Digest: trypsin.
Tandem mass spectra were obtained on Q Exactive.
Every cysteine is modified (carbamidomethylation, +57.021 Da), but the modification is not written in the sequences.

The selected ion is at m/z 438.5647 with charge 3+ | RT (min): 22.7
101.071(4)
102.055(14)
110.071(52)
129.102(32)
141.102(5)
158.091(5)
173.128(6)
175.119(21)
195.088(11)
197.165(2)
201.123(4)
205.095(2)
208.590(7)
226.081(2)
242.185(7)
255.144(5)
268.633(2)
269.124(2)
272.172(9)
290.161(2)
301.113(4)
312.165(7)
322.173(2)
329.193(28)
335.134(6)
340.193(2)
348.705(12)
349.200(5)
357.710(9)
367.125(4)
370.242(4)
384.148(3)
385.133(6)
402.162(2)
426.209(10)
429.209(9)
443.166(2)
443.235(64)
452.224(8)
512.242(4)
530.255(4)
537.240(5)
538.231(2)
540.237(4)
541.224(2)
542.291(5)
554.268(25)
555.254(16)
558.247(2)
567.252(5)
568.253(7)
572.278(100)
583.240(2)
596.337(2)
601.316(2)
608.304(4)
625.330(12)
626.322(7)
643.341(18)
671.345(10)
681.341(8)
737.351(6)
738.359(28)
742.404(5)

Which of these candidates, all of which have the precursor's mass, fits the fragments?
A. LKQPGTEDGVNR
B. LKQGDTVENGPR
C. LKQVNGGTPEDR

LKQGDTVENGPR (B).

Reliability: 99%
Peak annotations: 101.071 imm(Q) | 102.055 imm(E) | 158.091 y1-NH3+ | 173.128 internal-TV-CO | 175.119 y1+ | 201.123 internal-TV | 242.185 b2+ | 255.144 y2-NH3+ | 269.124 internal-NGP | 272.172 y2+ | 301.113 internal-QGD | 312.165 y3-NH3+ | 322.173 b6++ | 329.193 y3+ | 370.242 b3+ | 402.162 internal-QGDT | 426.209 y4-NH3+ | 429.209 internal-KQGD | 443.235 y4+ | 542.291 b5+ | 554.268 y5-H2O+ | 555.254 y5-NH3+ | 572.278 y5+ | 625.330 b6-H2O+ | 643.341 b6+ | 671.345 y6+ | 742.404 b7+
Further peaks fit a co-eluting peptide: HGLDNYR (2+, m/z 437.71): 195.088 b2+ | 452.224 y3+ | 537.240 b5+ | 567.252 y4+ | 737.351 y6+